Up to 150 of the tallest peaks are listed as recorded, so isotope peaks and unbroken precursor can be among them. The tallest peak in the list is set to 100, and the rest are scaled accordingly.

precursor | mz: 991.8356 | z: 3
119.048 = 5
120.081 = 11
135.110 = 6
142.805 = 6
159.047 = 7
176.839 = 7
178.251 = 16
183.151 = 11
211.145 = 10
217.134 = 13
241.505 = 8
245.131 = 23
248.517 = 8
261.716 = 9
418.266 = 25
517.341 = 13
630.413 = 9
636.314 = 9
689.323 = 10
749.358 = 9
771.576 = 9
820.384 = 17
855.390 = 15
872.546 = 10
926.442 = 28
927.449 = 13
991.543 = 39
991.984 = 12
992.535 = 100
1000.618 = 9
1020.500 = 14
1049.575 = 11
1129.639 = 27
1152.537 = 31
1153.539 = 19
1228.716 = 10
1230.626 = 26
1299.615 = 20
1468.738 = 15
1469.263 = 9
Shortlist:
- N[+0.9840]FAAIHAEAPEFVEMSVEQEILVTGIK	0.80
Assigned peaks:
- 120.081: imm(F)
- 418.266: y4
- 517.341: y5
- 630.413: y6
- 855.390: b8
- 872.546: y8
- 926.442: b9
- 927.449: b9 iso1
- 1000.618: y9
- 1129.639: y10
- 1152.537: b11
- 1153.539: b11 iso1
- 1228.716: y11
- 1299.615: b12

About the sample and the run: The origin of the sample is Caenorhabditis elegans. The study asks how two protective Pseudomonas isolates from the natural C. elegans microbiota change the host proteome. Wild-type worms were raised on peptone-free medium plates with lawns of P. lurida MYb11, P. fluorescens MYb115 or the control E. coli OP50, and were harvested as young adults, with four biological replicates per diet. Digestion: trypsin. MS2 spectra: HCD, acquired on Orbitrap Fusion Lumos.